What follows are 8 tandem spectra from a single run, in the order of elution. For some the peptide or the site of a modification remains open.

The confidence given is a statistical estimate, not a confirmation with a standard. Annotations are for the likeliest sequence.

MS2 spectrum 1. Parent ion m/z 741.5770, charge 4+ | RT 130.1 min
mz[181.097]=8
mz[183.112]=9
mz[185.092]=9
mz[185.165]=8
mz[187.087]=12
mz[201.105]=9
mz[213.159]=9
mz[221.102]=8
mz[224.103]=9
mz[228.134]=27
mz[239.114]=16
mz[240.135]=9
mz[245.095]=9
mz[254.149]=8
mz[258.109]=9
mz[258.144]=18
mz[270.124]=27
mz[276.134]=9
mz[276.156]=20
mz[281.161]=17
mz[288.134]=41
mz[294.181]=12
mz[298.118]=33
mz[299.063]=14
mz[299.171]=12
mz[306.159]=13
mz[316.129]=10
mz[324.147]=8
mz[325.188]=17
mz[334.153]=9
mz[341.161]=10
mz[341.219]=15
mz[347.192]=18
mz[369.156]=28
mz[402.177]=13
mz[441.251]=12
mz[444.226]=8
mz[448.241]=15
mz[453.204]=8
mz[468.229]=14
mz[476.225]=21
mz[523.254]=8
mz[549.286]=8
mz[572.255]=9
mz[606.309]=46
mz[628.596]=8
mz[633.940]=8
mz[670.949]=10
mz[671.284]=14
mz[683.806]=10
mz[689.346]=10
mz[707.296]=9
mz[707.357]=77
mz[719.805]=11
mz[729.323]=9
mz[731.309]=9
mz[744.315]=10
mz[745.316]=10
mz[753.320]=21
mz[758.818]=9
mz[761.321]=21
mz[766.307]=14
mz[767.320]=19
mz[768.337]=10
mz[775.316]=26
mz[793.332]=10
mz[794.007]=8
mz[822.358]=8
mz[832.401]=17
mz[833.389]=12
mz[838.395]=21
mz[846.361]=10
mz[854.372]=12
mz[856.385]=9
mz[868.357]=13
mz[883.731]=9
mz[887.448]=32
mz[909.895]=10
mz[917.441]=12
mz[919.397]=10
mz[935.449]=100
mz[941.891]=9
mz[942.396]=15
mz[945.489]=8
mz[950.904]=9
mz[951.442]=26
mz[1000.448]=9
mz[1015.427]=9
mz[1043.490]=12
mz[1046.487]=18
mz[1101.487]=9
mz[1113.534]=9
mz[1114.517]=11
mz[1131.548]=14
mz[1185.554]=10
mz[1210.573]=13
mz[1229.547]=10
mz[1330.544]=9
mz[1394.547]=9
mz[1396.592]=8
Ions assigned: 276.16 is y2+ | 347.19 is y3+ | 448.24 is y4+ | 549.29 is y5+ | 606.31 is y6+ | 707.36 is y7+ | 838.40 is y8+ | 935.45 is y9+ | 468.23 is y9++ | 1210.57 is y11+ | 316.13 is b2+ | 950.90 is b15++ | 258.14 is y2-H2O+ | 689.35 is y7-H2O+ | 917.44 is y9-H2O+ | 1046.49 is y10-NH3+ | 523.25 is y10-H2O++ | 298.12 is b2-H2O+ | 369.16 is b3-H2O+ | 775.32 is b13-H2O++ | 868.36 is b14-H2O++ | 941.89 is b15-H2O++ | 288.13 is a2+ | 402.18 is internal THY | 942.40 is b15-H2O++ M+1
Proposed sequence: EWAM[+15.9949]EHGATHYTHWFQPMTGTTAEK
Assignment confidence: strong
Competing matches: n/a
PTMs: oxidation on M4 | Intensity explained: 40% | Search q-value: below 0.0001 | Order not shown by the fragments: E1-W2, A3-W14, E24-K25

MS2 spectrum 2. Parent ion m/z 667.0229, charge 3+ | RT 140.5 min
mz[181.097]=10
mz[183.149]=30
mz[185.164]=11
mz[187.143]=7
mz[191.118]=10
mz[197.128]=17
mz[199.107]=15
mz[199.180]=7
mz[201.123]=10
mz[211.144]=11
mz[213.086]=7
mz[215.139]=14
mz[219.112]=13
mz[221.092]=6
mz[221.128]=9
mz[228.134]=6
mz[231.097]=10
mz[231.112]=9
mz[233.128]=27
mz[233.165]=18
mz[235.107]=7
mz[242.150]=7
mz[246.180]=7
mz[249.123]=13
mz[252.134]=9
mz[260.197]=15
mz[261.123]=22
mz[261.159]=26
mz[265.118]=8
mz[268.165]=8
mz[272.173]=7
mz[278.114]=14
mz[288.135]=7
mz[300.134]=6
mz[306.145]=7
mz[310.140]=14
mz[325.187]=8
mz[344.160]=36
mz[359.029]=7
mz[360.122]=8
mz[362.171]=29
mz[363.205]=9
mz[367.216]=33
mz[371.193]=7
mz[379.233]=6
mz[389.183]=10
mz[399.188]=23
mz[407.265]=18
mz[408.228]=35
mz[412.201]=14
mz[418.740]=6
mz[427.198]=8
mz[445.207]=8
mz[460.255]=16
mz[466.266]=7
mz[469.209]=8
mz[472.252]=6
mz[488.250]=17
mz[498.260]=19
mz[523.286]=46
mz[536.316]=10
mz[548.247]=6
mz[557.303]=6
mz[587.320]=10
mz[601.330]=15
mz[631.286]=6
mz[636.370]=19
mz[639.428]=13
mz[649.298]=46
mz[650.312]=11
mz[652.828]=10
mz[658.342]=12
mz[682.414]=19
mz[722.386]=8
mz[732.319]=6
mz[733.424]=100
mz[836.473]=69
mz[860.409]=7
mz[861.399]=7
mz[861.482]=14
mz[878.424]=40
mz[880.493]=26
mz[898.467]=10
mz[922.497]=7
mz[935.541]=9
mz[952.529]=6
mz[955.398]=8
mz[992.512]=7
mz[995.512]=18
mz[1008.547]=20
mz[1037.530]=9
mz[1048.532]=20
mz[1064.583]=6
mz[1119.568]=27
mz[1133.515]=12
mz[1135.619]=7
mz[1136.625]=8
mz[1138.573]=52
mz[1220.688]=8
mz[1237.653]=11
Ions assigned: 246.18 is y2+ | 466.27 is y4+ | 523.29 is y5+ | 636.37 is y6+ | 733.42 is y7+ | 367.22 is y7++ | 880.49 is y8+ | 1008.55 is y10+ | 658.34 is b6+ | 878.42 is b8+ | 1048.53 is b10+ | 1119.57 is b11+ | 860.41 is b8-H2O+ | 861.40 is b8-NH3+ | 228.13 is internal GIG | 242.15 is internal IGA | 268.17 is internal PIG | 278.11 is internal GGY | 325.19 is internal PIGG | 488.25 is internal PIGGY | 587.32 is internal PIGGYV
Proposed sequence: KIGETEYGIGAFPIGGYVK
Assignment confidence: very strong
Competing matches: n/a
PTMs: none | Intensity explained: 29% | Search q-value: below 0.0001 | Order not shown by the fragments: K1-E6, Y7-G8, G16-Y17, V18-K19

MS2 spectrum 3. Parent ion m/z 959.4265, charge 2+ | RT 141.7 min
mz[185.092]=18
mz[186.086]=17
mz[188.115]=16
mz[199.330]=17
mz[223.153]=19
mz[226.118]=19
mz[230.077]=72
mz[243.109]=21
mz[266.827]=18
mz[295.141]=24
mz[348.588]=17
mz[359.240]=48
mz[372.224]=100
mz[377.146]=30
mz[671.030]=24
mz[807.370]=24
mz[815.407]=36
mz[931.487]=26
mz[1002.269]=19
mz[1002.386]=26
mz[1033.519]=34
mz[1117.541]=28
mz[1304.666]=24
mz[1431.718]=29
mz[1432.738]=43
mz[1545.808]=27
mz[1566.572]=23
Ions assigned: 372.22 is y4+ | 815.41 is y8+ | 1033.52 is y10+ | 230.08 is b2+ | 377.15 is b3+ | 226.12 is internal PGA
Proposed sequence: DNFEMTFFAPM[+15.9949]AQPGAK
Assignment confidence: strong
Competing matches: n/a
PTMs: oxidation on M11 | Intensity explained: 37% | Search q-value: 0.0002 | Order not shown by the fragments: D1-N2, E4-F7, F8-A9, P10-Q13, P14-K17
Probable second peptide in the scan: NGAELGAMQISEQIDALR (2+), giving 243.11 is b3+ | 359.24 is y3+ | 931.49 is y8+ | 1431.72 is y13+

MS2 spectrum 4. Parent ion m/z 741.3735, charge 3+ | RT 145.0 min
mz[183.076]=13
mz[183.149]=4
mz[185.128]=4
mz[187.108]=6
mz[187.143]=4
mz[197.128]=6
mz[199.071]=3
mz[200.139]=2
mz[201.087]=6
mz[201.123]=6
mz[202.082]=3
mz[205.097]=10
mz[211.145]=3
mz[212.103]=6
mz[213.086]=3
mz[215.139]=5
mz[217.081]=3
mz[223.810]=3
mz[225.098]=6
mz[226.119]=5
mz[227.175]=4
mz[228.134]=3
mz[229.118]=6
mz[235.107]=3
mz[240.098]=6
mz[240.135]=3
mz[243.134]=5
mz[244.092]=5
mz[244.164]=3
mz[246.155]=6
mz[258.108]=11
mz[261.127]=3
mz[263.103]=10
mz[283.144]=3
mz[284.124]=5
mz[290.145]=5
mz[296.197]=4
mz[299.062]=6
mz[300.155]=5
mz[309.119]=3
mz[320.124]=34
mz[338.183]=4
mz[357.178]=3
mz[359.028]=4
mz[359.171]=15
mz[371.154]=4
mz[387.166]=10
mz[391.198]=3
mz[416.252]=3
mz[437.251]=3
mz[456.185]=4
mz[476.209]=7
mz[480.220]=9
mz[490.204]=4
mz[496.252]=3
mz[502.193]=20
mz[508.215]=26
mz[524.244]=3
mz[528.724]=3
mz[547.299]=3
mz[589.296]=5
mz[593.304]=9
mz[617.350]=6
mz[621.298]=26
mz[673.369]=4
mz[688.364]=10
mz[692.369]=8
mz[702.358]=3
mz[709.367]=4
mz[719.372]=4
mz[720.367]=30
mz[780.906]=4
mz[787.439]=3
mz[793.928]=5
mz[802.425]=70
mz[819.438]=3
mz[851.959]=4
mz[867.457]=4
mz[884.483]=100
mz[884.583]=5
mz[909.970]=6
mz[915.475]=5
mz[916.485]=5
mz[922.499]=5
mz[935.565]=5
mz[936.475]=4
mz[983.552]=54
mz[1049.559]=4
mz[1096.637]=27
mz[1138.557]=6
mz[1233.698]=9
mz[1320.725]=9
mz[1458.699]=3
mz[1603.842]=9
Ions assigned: 290.15 is y2+ | 476.21 is y4+ | 589.30 is y5+ | 688.36 is y6+ | 884.48 is y8+ | 983.55 is y9+ | 1096.64 is y10+ | 1233.70 is y11+ | 617.35 is y11++ | 1320.73 is y12+ | 1603.84 is y15+ | 802.43 is y15++ | 851.96 is y16++ | 201.09 is b2+ | 258.11 is b3+ | 867.46 is y8-NH3+ | 183.08 is b2-H2O+ | 240.10 is b3-H2O+ | 387.17 is b4-H2O+ | 502.19 is b5-H2O+ | 197.13 is internal VP | 199.07 is internal ES-H2O | 205.10 is internal GF | 217.08 is internal ES | 225.10 is internal SH | 235.11 is internal FD-CO | 263.10 is internal FD | 284.12 is internal PGE | 296.20 is internal VPV | 300.16 is internal LGE | 320.12 is internal GFD | 338.18 is internal SHI | 371.15 is internal PGES | 437.25 is internal SHIV | 508.22 is internal PGESH | 621.30 is internal PGESHI
Proposed sequence: EAGFDVPGESHIVPVVLGEDR
Assignment confidence: very strong
Competing matches: n/a
PTMs: none | Intensity explained: 65% | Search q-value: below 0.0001 | Order not shown by the fragments: E1-A2, F4-D5, P7-E9, P14-V15, G18-E19, D20-R21

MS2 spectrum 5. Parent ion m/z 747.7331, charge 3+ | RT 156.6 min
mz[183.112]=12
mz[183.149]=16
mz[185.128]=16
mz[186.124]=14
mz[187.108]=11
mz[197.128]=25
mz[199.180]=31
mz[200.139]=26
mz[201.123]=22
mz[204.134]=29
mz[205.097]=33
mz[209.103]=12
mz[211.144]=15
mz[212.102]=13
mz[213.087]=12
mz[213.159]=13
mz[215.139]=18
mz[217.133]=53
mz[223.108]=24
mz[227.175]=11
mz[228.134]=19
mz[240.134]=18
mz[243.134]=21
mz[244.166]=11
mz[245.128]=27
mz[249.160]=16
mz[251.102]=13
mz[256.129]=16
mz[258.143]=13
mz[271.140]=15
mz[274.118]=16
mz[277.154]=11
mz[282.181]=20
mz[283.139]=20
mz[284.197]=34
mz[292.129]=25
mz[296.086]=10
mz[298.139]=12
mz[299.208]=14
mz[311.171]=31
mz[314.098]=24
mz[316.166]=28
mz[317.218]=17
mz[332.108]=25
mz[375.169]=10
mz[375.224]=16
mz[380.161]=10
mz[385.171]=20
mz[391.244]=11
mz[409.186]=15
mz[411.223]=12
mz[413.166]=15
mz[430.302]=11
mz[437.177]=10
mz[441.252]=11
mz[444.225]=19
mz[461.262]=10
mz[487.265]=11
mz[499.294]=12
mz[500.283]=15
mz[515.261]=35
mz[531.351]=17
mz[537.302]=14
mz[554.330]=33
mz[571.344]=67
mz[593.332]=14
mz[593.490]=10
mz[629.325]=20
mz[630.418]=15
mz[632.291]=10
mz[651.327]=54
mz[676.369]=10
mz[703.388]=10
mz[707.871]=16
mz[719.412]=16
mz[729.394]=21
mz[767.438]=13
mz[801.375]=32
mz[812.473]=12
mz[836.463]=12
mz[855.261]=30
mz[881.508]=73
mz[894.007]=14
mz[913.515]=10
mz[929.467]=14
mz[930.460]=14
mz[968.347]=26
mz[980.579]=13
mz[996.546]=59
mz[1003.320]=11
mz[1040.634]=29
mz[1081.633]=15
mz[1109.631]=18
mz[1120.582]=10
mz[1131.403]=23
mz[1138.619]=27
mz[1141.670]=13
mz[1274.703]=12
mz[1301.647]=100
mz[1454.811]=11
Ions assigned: 500.28 is y4+ | 629.33 is y5+ | 801.38 is y7+ | 929.47 is y8+ | 1301.65 is y11+ | 651.33 is y11++ | 707.87 is y12++ | 332.11 is b3+ | 314.10 is b3-H2O+ | 413.17 is b4-H2O+
Proposed sequence: ESDVIVALIPFQKGDEPIDR
Assignment confidence: strong
Competing matches: n/a
PTMs: none | Intensity explained: 16% | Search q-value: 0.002 | Order not shown by the fragments: E1-D3, V4-L8, P10-Q12, G14-D15, P17-R20
Probable second peptide in the scan: GFSYIASDEKTPAEIVTILGK (3+), giving 204.13 is y2+ | 205.10 is b2+ | 292.13 is b3+ | 317.22 is y3+ | 430.30 is y4+ | 531.35 is y5+ | 630.42 is y6+ | 1040.63 is y10+

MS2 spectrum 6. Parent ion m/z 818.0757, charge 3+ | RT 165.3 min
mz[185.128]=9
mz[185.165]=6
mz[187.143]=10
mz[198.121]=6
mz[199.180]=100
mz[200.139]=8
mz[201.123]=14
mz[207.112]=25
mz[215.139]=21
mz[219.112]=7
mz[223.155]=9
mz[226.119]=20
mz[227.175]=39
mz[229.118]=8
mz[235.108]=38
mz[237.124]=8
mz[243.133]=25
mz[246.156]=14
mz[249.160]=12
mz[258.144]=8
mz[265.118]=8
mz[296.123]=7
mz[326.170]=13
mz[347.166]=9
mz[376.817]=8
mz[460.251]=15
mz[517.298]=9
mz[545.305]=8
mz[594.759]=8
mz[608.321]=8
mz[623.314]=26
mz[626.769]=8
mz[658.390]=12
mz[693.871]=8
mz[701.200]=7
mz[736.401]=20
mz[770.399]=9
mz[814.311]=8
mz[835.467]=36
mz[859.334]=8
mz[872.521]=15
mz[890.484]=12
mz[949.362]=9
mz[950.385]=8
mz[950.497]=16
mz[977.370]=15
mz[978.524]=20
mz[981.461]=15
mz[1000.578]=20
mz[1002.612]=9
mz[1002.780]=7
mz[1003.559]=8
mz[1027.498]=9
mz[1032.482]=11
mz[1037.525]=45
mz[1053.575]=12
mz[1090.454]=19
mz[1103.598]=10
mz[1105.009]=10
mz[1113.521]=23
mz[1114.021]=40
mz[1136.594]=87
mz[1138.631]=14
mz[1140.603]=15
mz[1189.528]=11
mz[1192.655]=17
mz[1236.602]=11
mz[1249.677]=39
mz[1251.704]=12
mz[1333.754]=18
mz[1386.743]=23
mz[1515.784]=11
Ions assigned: 460.25 is y4+ | 623.31 is y5+ | 736.40 is y6+ | 835.47 is y7+ | 950.50 is y8+ | 1037.53 is y9+ | 1136.59 is y10+ | 1249.68 is y11+ | 1386.74 is y12+ | 693.87 is y12++ | 1515.78 is y13+ | 981.46 is y17++ | 1113.52 is y19++ | 227.18 is b2+ | 1105.01 is y19-NH3++ | 199.18 is a2+ | 201.12 is internal VE-CO | 229.12 is internal VE | 237.12 is internal YT-CO | 265.12 is internal YT | 1114.02 is y19++ M+1
Proposed sequence: LIYTGMEEEHIVSDVIYGVER
Assignment confidence: very strong
Competing matches: n/a
PTMs: none | Intensity explained: 49% | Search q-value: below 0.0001 | Order not shown by the fragments: Y3-T4, G5-E8, G18-R21

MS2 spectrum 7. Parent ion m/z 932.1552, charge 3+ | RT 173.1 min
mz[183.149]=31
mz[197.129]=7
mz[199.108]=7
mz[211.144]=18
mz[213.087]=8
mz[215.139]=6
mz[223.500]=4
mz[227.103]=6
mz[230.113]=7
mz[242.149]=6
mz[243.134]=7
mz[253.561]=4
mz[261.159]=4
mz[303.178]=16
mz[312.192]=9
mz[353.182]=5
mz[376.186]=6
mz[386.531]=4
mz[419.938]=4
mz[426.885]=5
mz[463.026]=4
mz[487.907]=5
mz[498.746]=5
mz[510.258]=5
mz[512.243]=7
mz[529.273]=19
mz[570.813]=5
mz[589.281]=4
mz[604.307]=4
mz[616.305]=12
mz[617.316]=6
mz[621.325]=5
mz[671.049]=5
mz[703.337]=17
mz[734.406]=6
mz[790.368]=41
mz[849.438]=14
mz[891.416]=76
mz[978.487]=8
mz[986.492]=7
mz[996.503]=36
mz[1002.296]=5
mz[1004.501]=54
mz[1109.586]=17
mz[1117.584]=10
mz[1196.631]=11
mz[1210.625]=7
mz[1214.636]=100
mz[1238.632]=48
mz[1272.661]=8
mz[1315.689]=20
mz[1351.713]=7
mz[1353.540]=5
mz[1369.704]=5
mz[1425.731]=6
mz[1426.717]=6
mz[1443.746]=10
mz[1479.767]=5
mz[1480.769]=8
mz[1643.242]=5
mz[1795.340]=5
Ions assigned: 303.18 is y3+ | 529.27 is y5+ | 616.31 is y6+ | 703.34 is y7+ | 790.37 is y8+ | 891.42 is y9+ | 1004.50 is y10+ | 1117.58 is y11+ | 1214.64 is y12+ | 1315.69 is y13+ | 1443.75 is y14+ | 621.33 is b5+ | 734.41 is b6+ | 849.44 is b7+ | 996.50 is b8+ | 1109.59 is b9+ | 1238.63 is b10+ | 1351.71 is b11+ | 1479.77 is b12+ | 512.24 is y5-NH3+ | 986.49 is y10-H2O+ | 1196.63 is y12-H2O+ | 1425.73 is y14-H2O+ | 1426.72 is y14-NH3+ | 978.49 is b8-H2O+ | 183.15 is internal PI-CO | 197.13 is internal LT-H2O | 199.11 is internal TP | 211.14 is internal PI | 215.14 is internal LT | 227.10 is internal PE | 230.11 is internal QT | 242.15 is internal IQ | 243.13 is internal IE | 261.16 is internal FI | 312.19 is internal TPI | 376.19 is internal LDF | 1480.77 is b12+ M+1
Proposed sequence: KYLTDLDFIEIQTPILTSSSPEGAR
Assignment confidence: very strong
Competing matches: n/a
PTMs: none | Intensity explained: 86% | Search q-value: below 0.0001 | Order not shown by the fragments: K1-D5, P21-E22, G23-R25

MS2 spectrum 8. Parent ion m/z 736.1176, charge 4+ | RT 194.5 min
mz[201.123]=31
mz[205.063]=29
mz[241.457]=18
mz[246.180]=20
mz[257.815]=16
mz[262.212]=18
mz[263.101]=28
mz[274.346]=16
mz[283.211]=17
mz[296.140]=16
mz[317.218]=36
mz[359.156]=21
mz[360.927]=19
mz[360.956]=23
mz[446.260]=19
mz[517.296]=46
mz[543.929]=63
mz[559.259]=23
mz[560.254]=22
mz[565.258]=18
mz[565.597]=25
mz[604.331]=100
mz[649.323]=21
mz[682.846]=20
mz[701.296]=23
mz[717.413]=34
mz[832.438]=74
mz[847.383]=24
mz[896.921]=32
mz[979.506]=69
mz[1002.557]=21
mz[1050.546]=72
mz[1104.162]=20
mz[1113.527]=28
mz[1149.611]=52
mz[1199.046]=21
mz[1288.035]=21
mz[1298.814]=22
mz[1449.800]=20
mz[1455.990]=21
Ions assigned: 246.18 is y2+ | 317.22 is y3+ | 446.26 is y4+ | 517.30 is y5+ | 604.33 is y6+ | 717.41 is y7+ | 832.44 is y8+ | 979.51 is y9+ | 1050.55 is y10+ | 1149.61 is y11+ | 205.06 is b2+ | 847.38 is b15++ | 565.26 is b15+++ | 896.92 is b16++ | 201.12 is internal LS | 263.10 is internal FD | 359.16 is internal SAEA | 565.60 is b15+++ M+1
Proposed sequence: M[+15.9949]GSNMVEHLLELGHEVVAFDLSAEAVK
Assignment confidence: weak
Competing matches: MGSNM[+15.9949]VEHLLELGHEVVAFDLSAEAVK (very weak)
These differ only in where the modification sits.

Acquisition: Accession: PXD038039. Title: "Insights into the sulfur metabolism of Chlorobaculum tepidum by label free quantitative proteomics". This sample is of Chlorobaculum tepidum TLS origin. Recorded for this sample: material: whole cell lysate; time: 20 hours post incubation. The protease used was trypsin. The experiment used HCD for fragmentation.